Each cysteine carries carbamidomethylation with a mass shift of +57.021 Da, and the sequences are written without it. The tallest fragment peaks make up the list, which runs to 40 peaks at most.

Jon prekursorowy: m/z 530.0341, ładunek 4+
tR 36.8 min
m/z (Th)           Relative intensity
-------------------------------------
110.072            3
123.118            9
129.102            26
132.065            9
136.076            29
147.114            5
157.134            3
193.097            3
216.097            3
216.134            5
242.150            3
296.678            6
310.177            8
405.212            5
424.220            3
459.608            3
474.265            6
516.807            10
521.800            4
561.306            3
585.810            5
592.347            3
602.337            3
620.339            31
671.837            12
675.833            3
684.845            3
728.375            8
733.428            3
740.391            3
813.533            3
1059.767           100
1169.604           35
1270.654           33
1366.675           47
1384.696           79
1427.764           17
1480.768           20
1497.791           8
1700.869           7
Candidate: SKAIGYLNTGYQRQLNYK
Conf.: 90%
Modifications: none
Formula: C95H149N27O28
Theoretical neutral mass: 2116.1065 Da
Precursor mass error: +0.4 ppm
Cleavages seen: 8 of 17
Protein match: Alpha-2-macroglobulin (A2M, P01023)
Location: 1002-1019
Taxon: Homo sapiens
Identified fragments:
129.102 → y1-H2O
136.076 → Imm-Y
147.114 → y1
216.097 → int(NT)
216.134 → b2
242.150 → int(QL)
310.177 → y2
405.212 → int(AIGY)
424.220 → y3
592.347 → a6
602.337 → b6-H2O
620.339 → b6
733.428 → b7
740.391 → y12-H2O++
1169.604 → y9
1270.654 → y10
1366.675 → y11-H2O
1384.696 → y11
1480.768 → y12-NH3
1497.791 → y12
1700.869 → y14-NH3

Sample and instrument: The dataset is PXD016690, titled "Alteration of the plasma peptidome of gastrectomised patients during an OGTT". Origin (species): Homo sapiens. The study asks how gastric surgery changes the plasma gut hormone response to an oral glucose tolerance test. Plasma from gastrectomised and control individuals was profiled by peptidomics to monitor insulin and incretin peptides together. Experimental condition: material: blood plasma; extract: acetonitrile precipitation and HLB solid-phase extraction (peptides). Sample preparation did not include digestion with a protease. These spectra were measured on Q Exactive.